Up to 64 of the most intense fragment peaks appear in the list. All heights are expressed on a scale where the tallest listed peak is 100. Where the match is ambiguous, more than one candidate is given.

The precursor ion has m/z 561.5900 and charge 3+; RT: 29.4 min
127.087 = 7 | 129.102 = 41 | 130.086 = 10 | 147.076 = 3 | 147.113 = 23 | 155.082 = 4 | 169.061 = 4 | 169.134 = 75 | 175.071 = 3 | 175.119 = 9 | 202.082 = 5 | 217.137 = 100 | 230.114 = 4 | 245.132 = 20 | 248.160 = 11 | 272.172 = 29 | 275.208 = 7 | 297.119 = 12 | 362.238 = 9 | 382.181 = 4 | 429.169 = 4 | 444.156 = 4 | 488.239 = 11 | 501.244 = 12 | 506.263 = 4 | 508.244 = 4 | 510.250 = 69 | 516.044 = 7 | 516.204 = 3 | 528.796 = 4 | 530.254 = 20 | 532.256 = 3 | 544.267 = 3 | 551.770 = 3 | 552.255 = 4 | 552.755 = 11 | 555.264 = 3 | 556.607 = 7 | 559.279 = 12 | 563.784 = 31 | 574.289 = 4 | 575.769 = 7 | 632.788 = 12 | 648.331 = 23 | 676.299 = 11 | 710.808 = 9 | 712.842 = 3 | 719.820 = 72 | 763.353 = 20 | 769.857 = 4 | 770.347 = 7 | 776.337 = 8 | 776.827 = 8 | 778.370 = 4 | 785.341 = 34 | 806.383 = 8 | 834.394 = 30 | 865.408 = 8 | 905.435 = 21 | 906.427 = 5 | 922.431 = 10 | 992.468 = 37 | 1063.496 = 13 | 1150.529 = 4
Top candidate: IMSSNSASAAN(deam)GNDSKK (0.90)
Formula: C65H111N21O29S
Calculated mass: 1681.7577 Da
Error: -5.7 ppm
Intensity explained: 57%
Bonds covered: 14 of 16
Protein match: Polypyrimidine tract-binding protein 1 (PTBP1, P26599)
Location: 30-46
Organism: Homo sapiens
Stretches of unproven order: G12-D14
Annotated peaks:
y1 147.113
y2 275.208
y3 362.238
y6 648.331
y7 763.353
y7^2 382.181
y8 834.394
y9 905.435
y10 992.468
y11 1063.496
y11^2 532.256
y12 1150.529
y12^2 575.769
y13^2 632.788
y14^2 676.299
y15^2 719.820
y16^2 785.341
b2 245.132
y1-H2O 129.102
y1-NH3 130.086
y5-NH3 574.289
y15-H2O^2 710.808
y16-H2O^2 776.337
y16-NH3^2 776.827
b5-NH3 516.204
a2 217.137
SS-CO internal 147.076
SS internal 175.071
SN internal 202.082
ASA internal 230.114

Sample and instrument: Species of origin: Homo sapiens. Precursors were fragmented using HCD.